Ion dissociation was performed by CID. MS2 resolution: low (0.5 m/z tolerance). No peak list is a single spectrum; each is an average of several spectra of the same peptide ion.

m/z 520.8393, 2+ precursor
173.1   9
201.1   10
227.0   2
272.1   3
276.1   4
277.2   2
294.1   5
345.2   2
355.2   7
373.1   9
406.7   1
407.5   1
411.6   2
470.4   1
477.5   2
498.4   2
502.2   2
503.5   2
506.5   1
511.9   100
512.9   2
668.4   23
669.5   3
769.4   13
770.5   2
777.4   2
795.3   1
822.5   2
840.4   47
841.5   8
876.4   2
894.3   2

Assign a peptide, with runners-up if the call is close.
SLATPIIVVK
ID confidence: firm, 99%

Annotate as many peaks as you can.
173.1: a2, 201.1: b2, 272.1: b3, 355.2: b4-H2O, 373.1: b4, 411.6: y8-H2O++, 511.9: prec-H2O++, 668.4: y6, 669.5: y6 M+1, 769.4: y7, 770.5: y7 M+1, 777.4: b8-H2O, 822.5: y8-H2O, 840.4: y8, 841.5: y8 M+1

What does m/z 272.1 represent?
Ion: b3. m/z: 272.1. Corresponds to the first 3 residues (SLA), charge 1+.

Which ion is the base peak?
The m/z 511.9 peak is prec-H2O++, meaning the whole peptide after loss of water.

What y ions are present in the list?
y6, y7 and y8.

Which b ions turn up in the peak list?
b2, b3 and b4.